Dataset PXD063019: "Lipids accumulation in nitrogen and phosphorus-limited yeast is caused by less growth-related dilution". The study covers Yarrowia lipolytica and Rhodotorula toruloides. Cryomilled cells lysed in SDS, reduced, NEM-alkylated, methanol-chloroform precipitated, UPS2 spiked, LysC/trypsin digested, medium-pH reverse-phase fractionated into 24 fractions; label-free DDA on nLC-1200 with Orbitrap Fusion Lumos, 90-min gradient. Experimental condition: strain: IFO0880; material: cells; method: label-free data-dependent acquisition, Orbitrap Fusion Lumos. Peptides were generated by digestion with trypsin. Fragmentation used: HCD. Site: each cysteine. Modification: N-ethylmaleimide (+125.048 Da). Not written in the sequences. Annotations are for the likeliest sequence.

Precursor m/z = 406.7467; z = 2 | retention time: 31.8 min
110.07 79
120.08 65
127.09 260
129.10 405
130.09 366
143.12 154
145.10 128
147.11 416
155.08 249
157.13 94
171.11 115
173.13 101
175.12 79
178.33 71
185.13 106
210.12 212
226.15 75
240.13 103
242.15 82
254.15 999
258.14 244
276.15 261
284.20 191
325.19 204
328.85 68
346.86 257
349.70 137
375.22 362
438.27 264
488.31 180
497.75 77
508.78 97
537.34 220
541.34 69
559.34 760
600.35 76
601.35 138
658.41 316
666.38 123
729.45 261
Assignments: 147.11 = y(1), 276.15 = y(2), 375.22 = y(3), 488.31 = y(4), 559.34 = y(5), 658.41 = y(6), 729.45 = y(7), 155.08 = b(2), 254.15 = b(3), 325.19 = b(4), 438.27 = b(5), 537.34 = b(6), 666.38 = b(7), 129.10 = y(1)-H2O, 130.09 = y(1)-NH3, 258.14 = y(2)-H2O, 541.34 = y(5)-H2O, 127.09 = a(2), 226.15 = a(3), 143.12 = internal-AV-CO, 157.13 = internal-AI-CO, 171.11 = internal-AV, 185.13 = internal-AI, 242.15 = internal-AVA, 284.20 = internal-VAI
Rank 1: T[Dehydrated]AVAIVEK
Confidence: strong
PTMs: dehydration on T1
Formula: C37H65N9O11
Calculated mass: 811.4804 Da
Precursor error: -1.9 ppm
Matched intensity: 80%
Bonds covered: 7 of 7
Measured neutral mass: 811.479 Da
Order not fixed by the main ion series: none